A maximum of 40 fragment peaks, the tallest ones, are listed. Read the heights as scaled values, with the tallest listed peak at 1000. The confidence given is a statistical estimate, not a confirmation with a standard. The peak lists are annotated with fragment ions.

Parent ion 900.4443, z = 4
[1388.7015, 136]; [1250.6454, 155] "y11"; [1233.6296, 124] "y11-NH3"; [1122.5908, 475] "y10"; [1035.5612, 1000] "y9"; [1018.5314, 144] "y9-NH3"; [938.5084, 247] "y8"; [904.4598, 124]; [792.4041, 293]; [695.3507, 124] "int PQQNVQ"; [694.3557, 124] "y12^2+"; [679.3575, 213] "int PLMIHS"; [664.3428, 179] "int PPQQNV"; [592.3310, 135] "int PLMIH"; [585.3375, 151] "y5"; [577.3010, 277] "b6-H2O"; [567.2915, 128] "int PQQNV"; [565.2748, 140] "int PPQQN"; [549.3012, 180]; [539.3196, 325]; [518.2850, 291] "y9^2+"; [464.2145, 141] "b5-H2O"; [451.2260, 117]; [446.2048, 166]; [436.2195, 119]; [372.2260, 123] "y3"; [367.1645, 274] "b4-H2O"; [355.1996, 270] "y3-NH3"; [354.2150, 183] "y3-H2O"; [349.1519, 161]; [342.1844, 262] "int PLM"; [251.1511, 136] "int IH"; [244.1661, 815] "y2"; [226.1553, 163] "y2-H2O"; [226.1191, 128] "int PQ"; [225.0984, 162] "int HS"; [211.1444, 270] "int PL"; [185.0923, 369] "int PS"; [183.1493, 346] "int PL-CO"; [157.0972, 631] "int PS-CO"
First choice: EAPSPLMIHSPQMSQFQSLTHQSPPQQNVQPK via the M+1 peak
Confidence: 50%
Next best: EAPSPLMIHSPQMSQFQ[Deamidated]SLTHQSPPQQNVQPK (confidence 10%); EAPSPLMIHSPQ[Deamidated]MSQFQSLTHQSPPQQNVQPK (confidence 10%); EAPSPLMIHSPQMSQ[Deamidated]FQSLTHQSPPQQNVQPK (confidence 10%)
Source protein: Bromodomain-containing protein 4 (BRD4, O60885) | Protein positions: 1061-1092 | Organism: Homo sapiens | Observed mass: 3597.748 Da (M+1 peak)

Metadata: The sample comes from Homo sapiens. Conditions of this sample: strain: HEK293T; material: Myc-BRD4 immunoprecipitate gel band; genotype: overexpression of Myc-BRD4. enzyme=trypsin. The spectra come from Orbitrap Fusion Lumos, and fragmentation was by HCD.